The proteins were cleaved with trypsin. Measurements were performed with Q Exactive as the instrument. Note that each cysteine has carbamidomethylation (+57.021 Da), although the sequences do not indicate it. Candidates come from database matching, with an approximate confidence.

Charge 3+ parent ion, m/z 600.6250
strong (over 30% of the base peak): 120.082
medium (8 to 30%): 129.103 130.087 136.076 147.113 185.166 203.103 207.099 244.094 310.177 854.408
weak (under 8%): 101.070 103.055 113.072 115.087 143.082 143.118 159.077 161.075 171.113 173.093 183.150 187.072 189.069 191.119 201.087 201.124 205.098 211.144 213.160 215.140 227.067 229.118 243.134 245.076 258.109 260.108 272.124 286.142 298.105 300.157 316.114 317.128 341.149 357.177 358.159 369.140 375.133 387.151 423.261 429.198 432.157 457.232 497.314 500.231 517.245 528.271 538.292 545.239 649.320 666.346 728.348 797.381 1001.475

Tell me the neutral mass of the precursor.
A neutral mass of 1798.853 Da follows from (m/z − 1.00728) × 3.

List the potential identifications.
1) VLEDAAEAFGMQDLYK (0.99)

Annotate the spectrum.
{"120.082": "immonium F", "854.408": "y7", "129.103": "y1-H2O", "136.076": "immonium Y", "185.166": "a2", "310.177": "y2", "244.094": "int QD", "147.113": "y1", "130.087": "y1-NH3", "432.157": "int GMQD", "666.346": "y5", "213.160": "b2", "1001.475": "y8", "201.087": "int AE", "538.292": "y4", "423.261": "y3", "272.124": "int AAE", "387.151": "int EDAA", "316.114": "int EDA", "258.109": "int DAA", "649.320": "y5-NH3", "375.133": "int MQD", "357.177": "int QDL", "298.105": "int EDA-H2O", "101.070": "immonium Q", "227.067": "int ED-H2O", "243.134": "int LE", "358.159": "int LED", "797.381": "y6", "187.072": "int DA", "245.076": "int ED", "429.198": "int LEDA", "161.075": "int GM-CO", "528.271": "b5", "189.069": "int GM", "260.108": "int MQ", "229.118": "int DL", "201.124": "int DL-CO", "215.140": "int LE-CO", "143.082": "int AA", "205.098": "int FG", "159.077": "int DA-CO", "728.348": "b7", "317.128": "int GMQ", "173.093": "int AE-CO", "457.232": "b4", "115.087": "int AA-CO"}

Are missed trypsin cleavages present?
No, none.

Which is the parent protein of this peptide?
DegT/DnrJ/EryC1/StrS family aminotransferase (FUT82_08610, A0AAE6IU98, Treponema phagedenis), residues 154 to 169; it is shared, with other genes numbering 1.

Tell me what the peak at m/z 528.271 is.
m/z 528.271 corresponds to b5, i.e. the first 5 residues (VLEDA), charge 1+.

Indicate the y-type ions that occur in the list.
y1, y2, y3, y4, y5, y6, y7 and y8.